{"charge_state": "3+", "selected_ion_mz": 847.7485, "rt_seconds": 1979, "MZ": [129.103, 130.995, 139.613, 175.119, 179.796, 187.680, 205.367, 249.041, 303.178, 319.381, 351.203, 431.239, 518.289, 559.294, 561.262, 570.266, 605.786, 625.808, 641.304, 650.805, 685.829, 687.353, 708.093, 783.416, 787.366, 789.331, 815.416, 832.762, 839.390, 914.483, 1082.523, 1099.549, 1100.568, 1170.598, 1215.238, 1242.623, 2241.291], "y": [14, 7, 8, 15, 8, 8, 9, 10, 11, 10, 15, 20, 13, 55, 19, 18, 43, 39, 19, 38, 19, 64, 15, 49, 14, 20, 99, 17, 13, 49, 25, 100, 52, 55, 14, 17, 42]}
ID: GSSREDSAPVATAAAAGQVQQQQQR [probable, 90%]
Mods: none
Monoisotopic mass: 2540.2328 Da
Mass error: -3.6 ppm
Share of listed intensity explained: 53%
Backbone bonds with an ion: 11 of 24
Source protein: Protein phosphatase 1 regulatory subunit 14C (PPP1R14C, Q8TAE6)
Position in protein: 41-65
Measured neutral mass: 2540.224 Da
Order not fixed by the main ion series: S2-A14, G17-Q18
Peak labels:
| m/z | ion |
|---|---|
| 175.119 | y1 |
| 303.178 | y2 |
| 431.239 | y3 |
| 559.294 | y4 |
| 650.805 | b14^2 |
| 687.353 | y5 |
| 815.416 | y6 |
| 914.483 | y7 |
| 1082.523 | y9-NH3 |
| 1099.549 | y9 |
| 1170.598 | y10 |
| 1242.623 | y24^2 |

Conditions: The biological source of the sample is Homo sapiens. The fragments were produced by HCD.